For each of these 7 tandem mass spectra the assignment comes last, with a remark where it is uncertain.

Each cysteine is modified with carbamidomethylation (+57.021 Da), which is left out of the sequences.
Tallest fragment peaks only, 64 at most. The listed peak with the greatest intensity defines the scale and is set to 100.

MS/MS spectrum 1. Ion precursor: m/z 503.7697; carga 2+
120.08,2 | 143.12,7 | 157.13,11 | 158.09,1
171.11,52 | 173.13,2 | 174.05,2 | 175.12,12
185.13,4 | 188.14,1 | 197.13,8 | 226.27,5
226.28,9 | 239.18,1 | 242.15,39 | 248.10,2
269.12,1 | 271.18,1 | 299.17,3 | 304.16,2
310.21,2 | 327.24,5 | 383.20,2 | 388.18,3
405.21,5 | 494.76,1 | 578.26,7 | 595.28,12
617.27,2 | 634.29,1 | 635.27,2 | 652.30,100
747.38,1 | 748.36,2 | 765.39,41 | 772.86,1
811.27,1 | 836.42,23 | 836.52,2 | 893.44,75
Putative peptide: LGALGW[+3.9949]TER, probable, 90%
Mods: oxidation to kynurenine on W6
Protein match: NAD(P)-binding domain-containing protein (CHLRE_02g083800v5, A0A2K3E0N9)
Organism: Chlamydomonas reinhardtii
Neutral mass: 1005.525 Da
Stretches of unproven order: none
Peaks accounted for: 143.12 [a2], 157.13 [int(AL-CO)], 158.09 [y1-NH3], 171.11 [b2], 175.12 [y1], 185.13 [int(AL)], 242.15 [b3], 248.10 [int(GW[+3.9949])], 299.17 [int(GALG)], 304.16 [y2], 383.20 [y6++], 388.18 [y3-NH3], 405.21 [y3], 494.76 [prec-H2O++], 578.26 [y4-NH3], 595.28 [y4], 634.29 [y5-H2O], 635.27 [y5-NH3], 652.30 [y5], 747.38 [y6-H2O], 748.36 [y6-NH3], 765.39 [y6], 836.42 [y7], 893.44 [y8]

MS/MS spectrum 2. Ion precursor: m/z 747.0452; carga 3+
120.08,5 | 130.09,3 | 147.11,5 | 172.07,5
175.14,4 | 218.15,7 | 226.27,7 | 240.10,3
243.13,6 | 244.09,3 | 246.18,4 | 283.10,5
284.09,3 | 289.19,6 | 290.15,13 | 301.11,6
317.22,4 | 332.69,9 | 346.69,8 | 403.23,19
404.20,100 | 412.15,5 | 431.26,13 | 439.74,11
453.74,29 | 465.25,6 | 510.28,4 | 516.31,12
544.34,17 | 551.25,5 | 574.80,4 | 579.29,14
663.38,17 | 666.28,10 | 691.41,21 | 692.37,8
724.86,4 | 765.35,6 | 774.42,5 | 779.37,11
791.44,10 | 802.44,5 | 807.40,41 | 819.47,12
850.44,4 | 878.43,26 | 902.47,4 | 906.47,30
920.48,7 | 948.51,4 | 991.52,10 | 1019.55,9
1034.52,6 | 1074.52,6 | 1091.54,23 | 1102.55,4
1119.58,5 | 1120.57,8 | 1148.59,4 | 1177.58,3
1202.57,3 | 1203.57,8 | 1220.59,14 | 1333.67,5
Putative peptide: SKVDVDYVIGVGGYDLSN[-17.0265]VEK, outside chance, 30% or other, favoured, 70%
Neutral mass: 2238.114 Da
Peaks accounted for: 130.09 [y1-NH3], 147.11 [y1], 404.20 [b7++], 453.74 [b8++], 510.28 [b9++], 807.40 [b7], 906.47 [b8], 1019.55 [b9], 1202.57 [y12-H2O], 1203.57 [y12-NH3], 1220.59 [y12], 1333.67 [y13]

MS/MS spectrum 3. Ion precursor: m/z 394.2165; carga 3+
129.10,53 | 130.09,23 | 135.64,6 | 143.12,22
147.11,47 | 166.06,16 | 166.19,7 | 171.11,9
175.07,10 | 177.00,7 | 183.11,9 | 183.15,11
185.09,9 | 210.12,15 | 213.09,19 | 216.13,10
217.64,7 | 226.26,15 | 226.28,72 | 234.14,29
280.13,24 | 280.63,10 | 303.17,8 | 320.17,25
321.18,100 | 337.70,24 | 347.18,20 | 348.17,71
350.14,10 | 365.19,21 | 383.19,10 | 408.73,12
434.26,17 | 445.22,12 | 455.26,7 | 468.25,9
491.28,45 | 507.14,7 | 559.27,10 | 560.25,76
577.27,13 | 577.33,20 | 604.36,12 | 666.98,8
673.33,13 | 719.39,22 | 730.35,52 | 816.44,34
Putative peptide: QVHPDLGISSK, favoured, 75% or other, outside chance, 25%
Neutral mass: 1179.628 Da
Peaks accounted for: 129.10 [y1-H2O], 130.09 [y1-NH3], 143.12 [int(LG-CO)], 147.11 [y1], 171.11 [int(LG)], 175.07 [int(SS)], 185.09 [int(PD-CO)], 210.12 [b2-H2O], 213.09 [int(PD)], 216.13 [y2-H2O], 217.64 [y4++], 234.14 [y2], 280.13 [b5-H2O++], 280.63 [b5-NH3++], 303.17 [y3-H2O], 321.18 [y3], 347.18 [b3-H2O], 348.17 [b3-NH3], 350.14 [int(HPD)], 365.19 [b3], 383.19 [int(PDLG)], 408.73 [y8++], 434.26 [y4], 445.22 [b4-NH3], 468.25 [y9-H2O++], 491.28 [y5], 559.27 [b5-H2O], 560.25 [b5-NH3], 577.27 [b5], 604.36 [y6], 673.33 [b6-NH3], 719.39 [y7], 730.35 [b7-NH3], 816.44 [y8]

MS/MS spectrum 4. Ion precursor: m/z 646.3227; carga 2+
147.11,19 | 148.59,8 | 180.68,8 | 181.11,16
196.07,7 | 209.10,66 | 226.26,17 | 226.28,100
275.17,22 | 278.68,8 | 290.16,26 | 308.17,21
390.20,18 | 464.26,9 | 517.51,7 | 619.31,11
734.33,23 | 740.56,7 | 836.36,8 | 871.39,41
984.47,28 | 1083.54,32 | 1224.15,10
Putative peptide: HAVLHDQTN[+0.9840]GAK, secure, 98%
Mods: deamidation on N9
Protein match: 2-oxoglutarate dehydrogenase, mitochondrial (CHLRE_12g537200v5, A0A2K3D581)
Organism: Chlamydomonas reinhardtii
Neutral mass: 1290.631 Da
Stretches of unproven order: H1-A2, Q7-T8, G10-A11
Peaks accounted for: 147.11 [y1], 181.11 [a2], 209.10 [b2], 275.17 [y3], 290.16 [b3-H2O], 308.17 [b3], 390.20 [y4], 619.31 [y6], 734.33 [y7], 871.39 [y8], 984.47 [y9], 1083.54 [y10]

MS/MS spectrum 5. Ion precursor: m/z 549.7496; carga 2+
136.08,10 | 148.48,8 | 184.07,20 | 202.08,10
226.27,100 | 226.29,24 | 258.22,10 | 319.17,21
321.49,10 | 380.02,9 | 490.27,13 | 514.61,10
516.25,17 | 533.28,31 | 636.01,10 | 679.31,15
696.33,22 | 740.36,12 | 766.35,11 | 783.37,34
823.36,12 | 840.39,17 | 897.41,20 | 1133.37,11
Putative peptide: GGSGGSYGR[+0.9840]GSR, probable, 90%
Mods: citrullination on R9
Protein match: Keratin, type I cytoskeletal 9 (KRT9, P35527)
Organism: Homo sapiens
Neutral mass: 1097.485 Da
Stretches of unproven order: G1-S3, G8-R9, G10-R12
Peaks accounted for: 136.08 [Imm-Y], 184.07 [b3-H2O], 202.08 [b3], 319.17 [y3], 516.25 [y5-NH3], 533.28 [y5], 679.31 [y6-NH3], 696.33 [y6], 766.35 [y7-NH3], 783.37 [y7], 823.36 [y8-NH3], 840.39 [y8], 897.41 [y9]

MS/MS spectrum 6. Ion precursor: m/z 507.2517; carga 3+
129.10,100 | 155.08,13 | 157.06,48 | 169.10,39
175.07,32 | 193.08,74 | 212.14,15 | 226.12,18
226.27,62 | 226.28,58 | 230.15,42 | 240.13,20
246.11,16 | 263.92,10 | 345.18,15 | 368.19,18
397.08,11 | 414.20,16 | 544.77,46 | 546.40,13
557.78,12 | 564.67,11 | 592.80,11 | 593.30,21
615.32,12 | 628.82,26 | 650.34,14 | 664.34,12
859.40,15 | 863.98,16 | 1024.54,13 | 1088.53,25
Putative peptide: TKN[+0.9840]M[+15.9949]TKPGAAAPAASS, favoured, 65% or TKN[+0.9840]MTKP[+15.9949]GAAAPAASS, outside chance, 25%
Too few site-determining ions to place the modification firmly.
Protein match: glutamate--tRNA ligase (CHLRE_11g467547v5, A8JF35)
Organism: Chlamydomonas reinhardtii
Neutral mass: 1518.733 Da
Peaks accounted for, taking the likeliest candidate: 175.07 [y2-H2O], 193.08 [y2], 212.14 [b2-H2O], 226.12 [int(PGA)], 230.15 [b2], 240.13 [int(AAP)], 246.11 [y3-H2O], 345.18 [b3], 368.19 [int(PGAAA)], 414.20 [y5-H2O], 544.77 [b11++], 593.30 [b12++], 628.82 [b13++], 664.34 [b14++], 1024.54 [b11-CH4SO], 1088.53 [b11]

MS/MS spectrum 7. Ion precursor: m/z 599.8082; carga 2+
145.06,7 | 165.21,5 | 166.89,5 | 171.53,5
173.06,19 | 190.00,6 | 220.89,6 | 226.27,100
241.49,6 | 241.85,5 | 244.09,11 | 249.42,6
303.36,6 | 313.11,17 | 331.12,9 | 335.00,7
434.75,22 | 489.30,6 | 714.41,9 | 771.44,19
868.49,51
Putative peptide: N[+0.9840]GASPGGPAISAAK, probable, 90%
Mods: deamidation on N1
Protein match: Uncharacterized protein (CHLRE_03g184050v5, A0A2K3DXZ3)
Organism: Chlamydomonas reinhardtii
Neutral mass: 1197.602 Da
Stretches of unproven order: N1-G2, G7-A9, I10-K14
Peaks accounted for: 145.06 [a2], 173.06 [b2], 244.09 [b3], 313.11 [b4-H2O], 331.12 [b4], 434.75 [y10++], 489.30 [y5], 714.41 [y8], 771.44 [y9], 868.49 [y10]

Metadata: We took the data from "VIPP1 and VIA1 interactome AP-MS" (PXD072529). Organisms in this study: Synechocystis sp. PCC 6803 and Chlamydomonas reinhardtii. The sample: extract: co-immunoprecipitation eluate, in-gel trypsin digest. Peptides were generated by digestion with trypsin. MS2 fragmentation method: HCD.